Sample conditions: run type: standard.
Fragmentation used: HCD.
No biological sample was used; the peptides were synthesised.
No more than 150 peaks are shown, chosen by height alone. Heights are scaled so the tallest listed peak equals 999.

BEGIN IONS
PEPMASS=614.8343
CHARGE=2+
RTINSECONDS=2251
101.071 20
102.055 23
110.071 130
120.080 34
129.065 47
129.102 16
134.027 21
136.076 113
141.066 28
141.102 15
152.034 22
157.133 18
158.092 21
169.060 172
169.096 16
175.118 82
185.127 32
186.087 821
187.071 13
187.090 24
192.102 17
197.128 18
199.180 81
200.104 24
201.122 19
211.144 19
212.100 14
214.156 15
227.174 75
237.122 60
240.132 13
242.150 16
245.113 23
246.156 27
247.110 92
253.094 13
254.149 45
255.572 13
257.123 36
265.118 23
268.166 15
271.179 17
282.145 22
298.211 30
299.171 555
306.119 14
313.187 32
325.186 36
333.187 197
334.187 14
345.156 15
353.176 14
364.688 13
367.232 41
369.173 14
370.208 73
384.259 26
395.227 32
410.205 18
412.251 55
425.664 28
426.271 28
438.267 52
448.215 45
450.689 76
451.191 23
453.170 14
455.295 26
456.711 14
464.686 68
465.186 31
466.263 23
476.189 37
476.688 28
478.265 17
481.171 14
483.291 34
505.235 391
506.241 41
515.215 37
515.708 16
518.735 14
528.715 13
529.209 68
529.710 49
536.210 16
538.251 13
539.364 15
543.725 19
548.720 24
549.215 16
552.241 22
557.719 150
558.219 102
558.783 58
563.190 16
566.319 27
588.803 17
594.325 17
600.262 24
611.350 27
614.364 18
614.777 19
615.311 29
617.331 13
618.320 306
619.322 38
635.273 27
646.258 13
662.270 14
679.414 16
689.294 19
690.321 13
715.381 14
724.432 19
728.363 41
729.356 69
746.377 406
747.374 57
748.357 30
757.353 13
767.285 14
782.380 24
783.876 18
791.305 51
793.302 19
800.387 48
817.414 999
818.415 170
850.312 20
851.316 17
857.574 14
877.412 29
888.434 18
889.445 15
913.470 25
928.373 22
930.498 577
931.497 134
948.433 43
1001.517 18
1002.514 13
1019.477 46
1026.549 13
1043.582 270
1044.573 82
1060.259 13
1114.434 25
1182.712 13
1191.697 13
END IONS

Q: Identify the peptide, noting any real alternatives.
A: GQLLAQLGDSAR
Match probability: 0.99
Lower-ranked matches: none close

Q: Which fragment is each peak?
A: 175.118 [y1], 246.156 [y2], 333.187 [y3], 448.215 [y4], 505.235 [y5], 618.320 [y6], 746.377 [y7], 817.414 [y8], 930.498 [y9], 1043.582 [y10], 186.087 [b2], 299.171 [b3], 412.251 [b4], 483.291 [b5], 611.350 [b6], 724.432 [b7], 728.363 [y7-H2O], 729.356 [y7-NH3], 364.688 [y7-H2O++], 800.387 [y8-NH3], 913.470 [y9-NH3], 1026.549 [y10-NH3], 169.060 [b2-NH3], 282.145 [b3-NH3], 395.227 [b4-NH3], 466.263 [b5-NH3], 594.325 [b6-NH3], 158.092 [a2], 271.179 [a3], 384.259 [a4], 455.295 [a5], 157.133 [internal LA-CO], 185.127 [internal LA], 199.180 [internal LL-CO], 200.104 [internal AQ], 214.156 [internal QL-CO], 227.174 [internal LL], 242.150 [internal QL], 298.211 [internal LLA], 313.187 [internal LAQ], 370.208 [internal AQLG], 426.271 [internal QLLA], 101.071 [Imm-Q], 187.090 [b2 M+1], 334.187 [y3 M+1], 506.241 [y5 M+1], 619.322 [y6 M+1], 747.374 [y7 M+1], 818.415 [y8 M+1], 931.497 [y9 M+1]

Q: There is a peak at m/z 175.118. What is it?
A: Ion: y1. m/z: 175.118. Corresponds to the last residue (R), charge 1+.

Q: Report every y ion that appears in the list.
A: y1, y2, y3, y4, y5, y6, y7, y8, y9 and y10.